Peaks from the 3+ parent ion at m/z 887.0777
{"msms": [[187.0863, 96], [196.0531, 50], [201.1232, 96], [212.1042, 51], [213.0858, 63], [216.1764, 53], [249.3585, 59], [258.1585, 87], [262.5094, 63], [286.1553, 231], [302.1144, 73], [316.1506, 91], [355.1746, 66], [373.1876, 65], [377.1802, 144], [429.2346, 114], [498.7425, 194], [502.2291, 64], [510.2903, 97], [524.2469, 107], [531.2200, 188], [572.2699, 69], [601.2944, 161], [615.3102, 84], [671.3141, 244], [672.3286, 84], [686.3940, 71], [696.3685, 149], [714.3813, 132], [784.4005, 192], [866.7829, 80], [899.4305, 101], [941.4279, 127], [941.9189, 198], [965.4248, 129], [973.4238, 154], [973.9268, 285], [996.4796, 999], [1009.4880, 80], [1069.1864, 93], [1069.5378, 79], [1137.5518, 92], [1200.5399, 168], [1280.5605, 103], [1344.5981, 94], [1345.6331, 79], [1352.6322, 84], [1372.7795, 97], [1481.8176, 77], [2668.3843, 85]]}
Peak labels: 377.1802 -> y3+ +SDR | 524.2469 -> y4+ +F | 671.3141 -> y5+ +F | 784.4005 -> y6+ +I | 899.4305 -> y7+ +D | 996.4796 -> y8+ +P | 498.7425 -> y8++ | 572.2699 -> y9++ +M[Oxidation] | 1200.5399 -> y10+ +G | 1344.5981 -> y12+ +GS | 973.4238 -> y18++ | 1280.5605 -> y23++ | 286.1553 -> b2+ +VW | 373.1876 -> b3+ +S | 601.2944 -> b5+ +LD | 714.3813 -> b6+ +I | 941.4279 -> y18-CH4SO++ | 355.1746 -> b3-H2O+ | 696.3685 -> b6-H2O+ | 258.1585 -> a2+ | 201.1232 -> internal-SL | 212.1042 -> internal-PN | 213.0858 -> internal-PD | 302.1144 -> internal-GM[Oxidation]P | 316.1506 -> internal-SLD | 429.2346 -> internal-SLDI | 502.2291 -> internal-WSLD | 531.2200 -> internal-PNGFD | 973.9268 -> y18++ isotope
Sequences that fit:
#1 VWSLDIPNGFDAGSGM[Oxidation]PDIFFSDR [99%]
Theoretical neutral mass: 2658.2061 Da; Protein match: Enhancer of mRNA-decapping protein 3 (EDC3, P39998); Organism: Saccharomyces cerevisiae

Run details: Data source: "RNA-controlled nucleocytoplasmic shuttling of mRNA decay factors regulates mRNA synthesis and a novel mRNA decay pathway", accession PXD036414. Species of origin: Saccharomyces cerevisiae. FLAG-tagged Xrn1 interactome affinity purified from yeast, separated by SDS-PAGE, in-gel trypsin digestion, LC-MS/MS on Q Exactive. Sample conditions: treatment: anti-FLAG pull-down (bait Xrn1-FLAG); extract: SDS-PAGE in-gel tryptic digest. The proteins underwent trypsin digestion. Tandem mass spectra were obtained on Q Exactive by means of HCD fragmentation.